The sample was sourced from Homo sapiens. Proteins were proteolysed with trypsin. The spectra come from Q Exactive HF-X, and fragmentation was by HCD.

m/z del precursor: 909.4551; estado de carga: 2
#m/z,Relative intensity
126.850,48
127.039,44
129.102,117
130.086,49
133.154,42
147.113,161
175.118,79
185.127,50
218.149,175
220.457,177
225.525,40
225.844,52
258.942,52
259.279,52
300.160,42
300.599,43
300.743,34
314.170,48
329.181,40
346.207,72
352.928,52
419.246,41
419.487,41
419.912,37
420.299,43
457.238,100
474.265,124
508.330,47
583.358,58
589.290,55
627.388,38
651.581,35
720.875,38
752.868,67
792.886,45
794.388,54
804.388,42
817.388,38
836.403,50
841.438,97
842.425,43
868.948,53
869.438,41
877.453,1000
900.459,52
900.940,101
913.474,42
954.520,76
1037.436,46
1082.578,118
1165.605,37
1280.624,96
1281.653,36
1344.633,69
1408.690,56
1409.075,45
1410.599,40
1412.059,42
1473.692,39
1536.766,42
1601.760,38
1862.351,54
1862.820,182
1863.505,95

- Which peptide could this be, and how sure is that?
  #1 IAELREELQM[Oxidation]DQQAK | 0.99

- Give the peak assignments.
  m/z 129.102: y1-H2O
m/z 130.086: y1-NH3
m/z 147.113: y1
m/z 185.127: b2
m/z 218.149: y2
m/z 314.170: b3
m/z 329.181: y3-NH3
m/z 346.207: y3
m/z 457.238: y4-NH3
m/z 474.265: y4
m/z 583.358: b5
m/z 589.290: y5
m/z 720.875: y12-CH4SO(2+)
m/z 752.868: y12(2+)
m/z 817.388: y13(2+)
m/z 836.403: b14(2+)
m/z 841.438: b7
m/z 877.453: precursor-CH4SO(2+)
m/z 900.940: precursor-NH3(2+)
m/z 913.474: y8-CH4SO
m/z 954.520: b8
m/z 1082.578: b9
m/z 1344.633: b11
m/z 1536.766: b13-CH4SO

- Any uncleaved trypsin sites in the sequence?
  1 missed, following R5.

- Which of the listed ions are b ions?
  b2, b3, b5, b7, b8, b9, b11 and b14.

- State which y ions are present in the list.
  y1, y2, y3, y4, y5, y12 and y13.

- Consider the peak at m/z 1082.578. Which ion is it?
  The annotation at m/z 1082.578 is b9, which stands for the first 9 residues (IAELREELQ), charge 1+.